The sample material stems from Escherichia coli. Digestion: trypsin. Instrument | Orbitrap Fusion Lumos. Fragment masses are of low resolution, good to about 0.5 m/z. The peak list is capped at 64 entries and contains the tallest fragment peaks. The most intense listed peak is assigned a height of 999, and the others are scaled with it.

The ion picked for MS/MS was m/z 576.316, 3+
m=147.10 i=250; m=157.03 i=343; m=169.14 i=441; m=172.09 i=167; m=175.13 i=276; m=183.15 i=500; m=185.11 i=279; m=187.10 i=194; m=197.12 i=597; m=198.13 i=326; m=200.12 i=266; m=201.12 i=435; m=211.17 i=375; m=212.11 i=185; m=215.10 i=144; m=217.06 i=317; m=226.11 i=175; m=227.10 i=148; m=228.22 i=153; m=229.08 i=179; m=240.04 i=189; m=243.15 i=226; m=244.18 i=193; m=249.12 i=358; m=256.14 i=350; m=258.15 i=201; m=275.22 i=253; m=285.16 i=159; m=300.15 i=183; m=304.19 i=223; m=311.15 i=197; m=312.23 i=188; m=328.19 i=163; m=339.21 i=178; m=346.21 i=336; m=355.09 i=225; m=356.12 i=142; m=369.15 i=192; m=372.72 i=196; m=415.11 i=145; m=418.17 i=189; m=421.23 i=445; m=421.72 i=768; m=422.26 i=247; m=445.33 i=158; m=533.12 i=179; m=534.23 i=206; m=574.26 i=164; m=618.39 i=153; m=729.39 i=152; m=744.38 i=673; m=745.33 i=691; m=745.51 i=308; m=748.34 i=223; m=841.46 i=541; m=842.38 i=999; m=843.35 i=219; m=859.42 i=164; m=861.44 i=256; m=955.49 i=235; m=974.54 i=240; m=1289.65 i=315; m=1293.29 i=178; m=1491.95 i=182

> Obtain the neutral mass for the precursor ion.
Subtract 1.00728 from the m/z and multiply the result by 3: 1725.926 Da.

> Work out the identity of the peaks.
744.38 -> y7, 421.23 -> y8-H2O++, 256.14 -> b3, 157.03 -> b2, 346.21 -> y3, 185.11 -> b4++, 275.22 -> y2, 147.10 -> y1, 258.15 -> y2-NH3, 372.72 -> y7++, 369.15 -> b4, 859.42 -> y8, 574.26 -> y5, 328.19 -> y3-H2O, 445.33 -> y4, 228.22 -> a3

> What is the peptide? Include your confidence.
VGVINGAEQDVAEVAKK
Posterior probability: 99%

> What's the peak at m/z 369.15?
Assignment for m/z 369.15: b4, i.e. the first 4 residues (VGVI), charge 1+.